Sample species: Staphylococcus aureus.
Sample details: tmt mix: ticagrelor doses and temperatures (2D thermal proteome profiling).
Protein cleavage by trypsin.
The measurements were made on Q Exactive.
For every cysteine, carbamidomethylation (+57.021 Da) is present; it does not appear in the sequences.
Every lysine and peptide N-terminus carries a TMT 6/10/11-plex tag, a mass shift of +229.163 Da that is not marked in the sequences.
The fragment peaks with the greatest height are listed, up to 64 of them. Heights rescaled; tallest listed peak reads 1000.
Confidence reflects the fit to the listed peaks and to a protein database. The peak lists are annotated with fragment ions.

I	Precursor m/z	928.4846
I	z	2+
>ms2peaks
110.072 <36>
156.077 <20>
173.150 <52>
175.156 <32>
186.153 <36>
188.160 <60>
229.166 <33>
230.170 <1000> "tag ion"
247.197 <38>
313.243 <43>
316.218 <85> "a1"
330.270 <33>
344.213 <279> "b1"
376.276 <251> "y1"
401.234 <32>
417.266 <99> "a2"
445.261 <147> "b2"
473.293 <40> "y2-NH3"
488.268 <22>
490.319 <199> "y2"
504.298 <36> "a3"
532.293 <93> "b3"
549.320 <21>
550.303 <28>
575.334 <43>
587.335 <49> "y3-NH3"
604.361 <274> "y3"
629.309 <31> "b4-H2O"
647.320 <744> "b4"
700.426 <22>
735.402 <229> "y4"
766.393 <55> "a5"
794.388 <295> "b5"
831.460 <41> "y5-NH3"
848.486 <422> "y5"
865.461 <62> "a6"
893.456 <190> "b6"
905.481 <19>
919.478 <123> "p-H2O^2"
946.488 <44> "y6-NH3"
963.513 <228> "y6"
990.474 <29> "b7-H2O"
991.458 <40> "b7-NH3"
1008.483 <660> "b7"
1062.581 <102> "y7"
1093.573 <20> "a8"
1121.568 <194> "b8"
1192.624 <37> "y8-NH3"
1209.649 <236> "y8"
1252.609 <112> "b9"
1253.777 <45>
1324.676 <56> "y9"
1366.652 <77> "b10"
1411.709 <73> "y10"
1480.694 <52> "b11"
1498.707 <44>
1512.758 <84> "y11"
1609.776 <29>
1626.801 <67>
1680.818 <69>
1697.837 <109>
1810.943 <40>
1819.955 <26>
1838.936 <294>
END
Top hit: NTSDFVDLMNNK
Certainty: almost certain, 99%
Could also be: none
Calculated monoisotopic mass: 1854.9551 Da
Matched intensity: 84%
Backbone bonds with an ion: 11 of 11
Precursor neutral mass: 1854.955 Da